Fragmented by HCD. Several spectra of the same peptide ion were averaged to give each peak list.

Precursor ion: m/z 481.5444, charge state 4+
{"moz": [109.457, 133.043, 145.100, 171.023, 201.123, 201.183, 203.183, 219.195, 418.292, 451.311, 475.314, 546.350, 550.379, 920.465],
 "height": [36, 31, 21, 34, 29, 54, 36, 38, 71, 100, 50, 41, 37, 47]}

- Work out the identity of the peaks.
  451.31 y1+ +K[iTRAQ8plex] | 550.38 y2+ +V | 418.29 b1+ +[iTRAQ8plex]-L | 475.31 b2+ +G | 546.35 b3+ +A | 920.47 b6+ +C[Carbamidomethyl]VD | 133.04 imm. C(cam)

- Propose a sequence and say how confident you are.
  [iTRAQ8plex]-LGAC[Carbamidomethyl]VDLLGGLVK[iTRAQ8plex]
Match confidence: 99%